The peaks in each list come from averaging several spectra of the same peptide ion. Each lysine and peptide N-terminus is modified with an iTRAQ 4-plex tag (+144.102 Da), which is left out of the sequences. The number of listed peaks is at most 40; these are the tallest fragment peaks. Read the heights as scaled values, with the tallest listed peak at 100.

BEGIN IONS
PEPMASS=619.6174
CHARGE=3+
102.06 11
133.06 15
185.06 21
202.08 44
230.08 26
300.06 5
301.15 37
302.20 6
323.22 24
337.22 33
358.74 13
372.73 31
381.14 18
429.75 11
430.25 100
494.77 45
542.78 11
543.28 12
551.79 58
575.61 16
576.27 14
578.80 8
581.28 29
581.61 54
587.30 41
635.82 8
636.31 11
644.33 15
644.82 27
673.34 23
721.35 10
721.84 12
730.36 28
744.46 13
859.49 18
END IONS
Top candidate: KANAADENANGNVS(ph)N
Estimated probability: 0.99
Molecular formula: C65[13C]6H118N23[15N]2O31P
Bonds covered: 8 of 14
Ion assignments: 133.06 [y1], 300.06 [y2], 337.22 [b4++], 744.46 [b5], 372.73 [b5++], 859.49 [b6], 430.25 [b6++], 494.77 [b7++], 551.79 [b8++], 644.33 [b10++], 202.08 [y2-H3PO4], 301.15 [y3-H3PO4], 542.78 [b8-H2O++], 543.28 [b8-NH3++], 578.80 [b9-NH3++], 635.82 [b10-NH3++], 721.35 [b12-NH3++], 102.06 [imm(E)], 721.84 [b12-NH3++ isotope]

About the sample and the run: In terms of species, the sample is from Plasmodium falciparum. Peptide fragmentation: HCD.